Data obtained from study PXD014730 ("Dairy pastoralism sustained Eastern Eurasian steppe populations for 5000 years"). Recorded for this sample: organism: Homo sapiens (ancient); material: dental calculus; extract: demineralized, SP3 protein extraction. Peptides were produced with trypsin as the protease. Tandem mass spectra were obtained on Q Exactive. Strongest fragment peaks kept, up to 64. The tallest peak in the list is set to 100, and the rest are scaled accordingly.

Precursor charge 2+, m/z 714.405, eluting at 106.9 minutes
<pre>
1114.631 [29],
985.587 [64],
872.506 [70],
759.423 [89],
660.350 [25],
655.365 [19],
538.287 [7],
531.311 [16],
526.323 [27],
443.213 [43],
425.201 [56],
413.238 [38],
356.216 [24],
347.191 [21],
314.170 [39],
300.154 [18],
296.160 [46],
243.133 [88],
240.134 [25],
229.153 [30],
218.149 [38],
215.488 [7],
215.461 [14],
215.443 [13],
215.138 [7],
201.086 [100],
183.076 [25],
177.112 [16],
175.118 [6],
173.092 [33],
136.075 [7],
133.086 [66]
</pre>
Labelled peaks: 218.15: y2; 347.19: y3; 531.31: y5; 660.35: y6; 759.42: y7; 872.51: y8; 985.59: y9; 1114.63: y10; 201.09: b2; 314.17: b3; 443.21: b4; 183.08: b2-H2O; 296.16: b3-H2O; 425.20: b4-H2O; 538.29: b5-H2O; 173.09: a2; 215.14: int LE-CO; 243.13: int LE; 300.15: int VEA; 356.22: int LEL; 413.24: int IVEA
Peptide: EALELIVEAIEKA
Match confidence: near certain
Modifications: none
Calculated monoisotopic mass: 1426.7919 Da
Cleavages seen: 9 of 12
Cleavage: one end was not made by the enzyme
Order not shown by the fragments: E1-A2, A9-I10, K12-A13